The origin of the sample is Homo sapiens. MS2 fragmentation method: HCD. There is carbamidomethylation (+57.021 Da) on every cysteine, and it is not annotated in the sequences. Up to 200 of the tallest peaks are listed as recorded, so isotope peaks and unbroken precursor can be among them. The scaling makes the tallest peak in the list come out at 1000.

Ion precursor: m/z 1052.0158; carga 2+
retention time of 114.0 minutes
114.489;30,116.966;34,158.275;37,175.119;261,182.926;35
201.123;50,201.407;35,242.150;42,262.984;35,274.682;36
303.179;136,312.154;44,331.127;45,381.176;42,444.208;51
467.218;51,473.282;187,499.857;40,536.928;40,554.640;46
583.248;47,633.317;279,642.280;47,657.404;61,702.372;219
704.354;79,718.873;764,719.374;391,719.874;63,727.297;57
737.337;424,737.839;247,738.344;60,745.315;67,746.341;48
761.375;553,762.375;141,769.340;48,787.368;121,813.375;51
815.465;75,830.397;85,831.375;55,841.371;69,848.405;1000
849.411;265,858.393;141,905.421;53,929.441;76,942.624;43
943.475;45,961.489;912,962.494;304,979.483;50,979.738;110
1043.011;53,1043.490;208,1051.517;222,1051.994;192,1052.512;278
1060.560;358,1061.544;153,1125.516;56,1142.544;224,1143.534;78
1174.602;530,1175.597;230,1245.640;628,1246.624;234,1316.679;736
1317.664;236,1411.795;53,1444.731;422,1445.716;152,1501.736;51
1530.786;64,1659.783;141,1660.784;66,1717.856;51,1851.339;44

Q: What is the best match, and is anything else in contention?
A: LSENSQQAANVLSGACGLQR (confidence 99%)

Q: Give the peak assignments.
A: 848.405 y8; 961.489 y9; 1316.679 y13; 1245.640 y12; 761.375 y7; 1174.602 y11; 1444.731 y14; 1060.560 y10; 962.494 y9 M+1; 633.317 y5; 849.411 y8 M+1; 175.119 y1; 1175.597 y11 M+1; 1142.544 b11; 1043.490 b10; 473.282 y4; 858.393 b8; 762.375 y7 M+1; 303.179 y2; 787.368 b7; 830.397 y8-H2O; 704.354 y6; 929.441 b9; 841.371 b8-NH3; 1125.516 b11-NH3; 831.375 y8-NH3; 1043.011 p-H2O++; 444.208 b4; 201.123 b2; 769.340 b7-H2O; 642.280 b6-NH3; 331.127 SEN internal; 943.475 y9-H2O; 312.154 b3-H2O; 242.150 LQ internal